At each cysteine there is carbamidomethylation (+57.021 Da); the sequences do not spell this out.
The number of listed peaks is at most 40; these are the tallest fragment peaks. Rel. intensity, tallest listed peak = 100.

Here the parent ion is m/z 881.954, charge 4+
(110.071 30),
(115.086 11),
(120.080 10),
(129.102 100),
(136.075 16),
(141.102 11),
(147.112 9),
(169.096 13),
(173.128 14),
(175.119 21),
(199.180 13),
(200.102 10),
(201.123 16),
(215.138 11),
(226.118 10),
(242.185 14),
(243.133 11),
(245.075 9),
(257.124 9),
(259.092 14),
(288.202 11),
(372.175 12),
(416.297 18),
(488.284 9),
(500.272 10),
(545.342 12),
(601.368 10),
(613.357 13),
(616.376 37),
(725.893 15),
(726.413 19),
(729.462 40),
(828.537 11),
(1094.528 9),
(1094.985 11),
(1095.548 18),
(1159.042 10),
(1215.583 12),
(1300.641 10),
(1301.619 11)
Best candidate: IKEELIAQGLLESEDRPAEDSEDEVLAELRK
Est. probability: 90%
Lower-ranked matches: n/a
Modifications: none
Formula: C150H250N40O57
Matched intensity: 50%
Bond coverage: 13 of 30
Species: Homo sapiens
Measured neutral mass: 3523.787 Da
Order not shown by the fragments: I1-K2, I6-Q8, G9-L10, S13-E24, L29-R30
Peak labels:
147.112 y1
416.297 y3
545.342 y4
616.376 y5
729.462 y6
828.537 y7
1094.528 y19++
1159.042 y20++
1215.583 y21++
1300.641 y23++
242.185 b2
500.272 b4
613.357 b5
129.102 y1-H2O
257.124 internal-AQG
372.175 internal-EEL

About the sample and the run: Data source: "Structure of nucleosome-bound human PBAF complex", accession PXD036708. Sample species: Homo sapiens. Conditions of this sample: strain: Expi293F; material: purified recombinant PBAF complex bound to acetylated nucleosome; treatment: DSS cross-linking with ADP-BeF3. Cleaved with trypsin. Setup: Q Exactive, HCD.